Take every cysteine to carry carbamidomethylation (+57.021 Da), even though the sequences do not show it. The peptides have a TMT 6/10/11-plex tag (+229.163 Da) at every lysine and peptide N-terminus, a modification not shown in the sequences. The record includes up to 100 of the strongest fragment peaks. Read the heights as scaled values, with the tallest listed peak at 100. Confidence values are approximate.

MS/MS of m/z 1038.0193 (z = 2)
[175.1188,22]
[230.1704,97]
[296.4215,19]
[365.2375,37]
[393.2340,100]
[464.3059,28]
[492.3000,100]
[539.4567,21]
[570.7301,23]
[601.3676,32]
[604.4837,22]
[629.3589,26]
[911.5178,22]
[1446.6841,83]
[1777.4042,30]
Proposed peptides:
1. YVHPLTEEAIEEMER: 90%
Modifications: only the fixed ones
Formula: C88[13C]4H144N21[15N]O30S
Calculated monoisotopic mass: 2074.0244 Da
Intensity explained: 79%
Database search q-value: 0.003
Protein match: Ferrochelatase, mitochondrial (FECH, P22830)
Position in protein: 165-179
Taxon: Homo sapiens
Measured neutral mass: 2074.024 Da
Residues whose order the peaks leave open: P4-E14
Matched peaks: {"y1": 175.1188, "tag ion": 230.1704, "a1": 365.2375, "b1": 393.2340, "a2": 464.3059, "b2": 492.3000, "a3": 601.3676, "b3": 629.3589, "y12": 1446.6841}

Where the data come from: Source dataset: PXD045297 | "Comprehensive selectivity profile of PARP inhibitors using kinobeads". The sample material stems from Homo sapiens. Sample details: material: lysate mix of HEK293, K-562, HepG2 cells and placenta; method: kinobeads pull-down, TMT labelled. The protease here was trypsin.